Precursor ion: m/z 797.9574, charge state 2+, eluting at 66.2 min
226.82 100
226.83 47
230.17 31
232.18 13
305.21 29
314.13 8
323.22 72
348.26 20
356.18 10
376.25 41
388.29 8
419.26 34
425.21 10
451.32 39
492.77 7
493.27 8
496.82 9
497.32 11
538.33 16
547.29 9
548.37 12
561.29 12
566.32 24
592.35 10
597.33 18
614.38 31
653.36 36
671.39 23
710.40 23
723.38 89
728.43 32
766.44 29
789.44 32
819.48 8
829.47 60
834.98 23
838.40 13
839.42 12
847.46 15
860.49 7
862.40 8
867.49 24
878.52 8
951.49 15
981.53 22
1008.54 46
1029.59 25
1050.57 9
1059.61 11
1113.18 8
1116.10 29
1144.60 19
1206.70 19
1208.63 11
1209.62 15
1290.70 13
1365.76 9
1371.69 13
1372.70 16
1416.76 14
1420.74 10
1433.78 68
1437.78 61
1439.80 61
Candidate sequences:
1. [TMTpro]-NFSITNYK[TMTpro], probability 0.99
PTMs: a TMTpro tag on the N-terminus and a TMTpro tag on K8
Precursor mass error: -0.6 ppm
Bond coverage: 7 of 7
Source protein: Lipoprotein (Bd3199, Q6MIF9)
Order taken from the database: none
Explained peaks: 451.32 [y1] | 614.38 [y2] | 728.43 [y3] | 829.47 [y4] | 1029.59 [y6] | 419.26 [b1] | 566.32 [b2] | 653.36 [b3] | 766.44 [b4] | 867.49 [b5] | 981.53 [b6] | 1144.60 [b7] | 538.33 [a2] | 789.44 [precursor-NH3 2+] | 305.21 [tag ion]

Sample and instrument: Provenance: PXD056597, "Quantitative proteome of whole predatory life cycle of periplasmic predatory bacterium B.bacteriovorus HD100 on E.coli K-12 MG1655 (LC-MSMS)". The origin of the sample is Bdellovibrio bacteriovorus HD100. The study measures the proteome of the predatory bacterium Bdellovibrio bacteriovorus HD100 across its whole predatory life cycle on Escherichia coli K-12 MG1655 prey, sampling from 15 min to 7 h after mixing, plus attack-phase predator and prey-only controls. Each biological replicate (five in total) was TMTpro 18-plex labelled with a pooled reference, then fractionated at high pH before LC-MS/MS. Sample details: strain: HD100 and K-12 MG1655; material: cell pellet; genotype: wild type; medium: Ca/HEPES buffer. Proteolysis was carried out with trypsin. The instrument in this experiment was Orbitrap Fusion Lumos.